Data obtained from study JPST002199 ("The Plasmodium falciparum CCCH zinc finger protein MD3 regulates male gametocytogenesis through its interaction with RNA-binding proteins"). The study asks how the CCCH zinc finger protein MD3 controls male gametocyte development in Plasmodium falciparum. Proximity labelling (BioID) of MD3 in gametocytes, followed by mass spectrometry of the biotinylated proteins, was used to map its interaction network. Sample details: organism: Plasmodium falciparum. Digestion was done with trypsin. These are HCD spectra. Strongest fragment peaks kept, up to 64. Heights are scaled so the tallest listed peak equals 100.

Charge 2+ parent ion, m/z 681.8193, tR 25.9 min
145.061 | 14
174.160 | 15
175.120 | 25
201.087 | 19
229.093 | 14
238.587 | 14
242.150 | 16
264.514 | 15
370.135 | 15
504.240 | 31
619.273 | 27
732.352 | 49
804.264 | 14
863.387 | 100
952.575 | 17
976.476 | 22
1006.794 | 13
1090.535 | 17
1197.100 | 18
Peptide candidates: {"ASNNLMLDEAER": "99%"}
Modified residues: none
Chemical formula: C54H91N17O22S
Calculated monoisotopic mass: 1361.6245 Da
Mass error: -0.4 ppm
Backbone bonds with an ion: 7 of 11
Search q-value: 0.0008
Neutral mass: 1361.624 Da
Fragment assignments: [(175.12, "y1"), (504.24, "y4"), (619.27, "y5"), (732.35, "y6"), (863.39, "y7"), (976.48, "y8"), (1090.54, "y9"), (370.14, "b4-NH3"), (201.09, "EA internal"), (229.09, "NN internal")]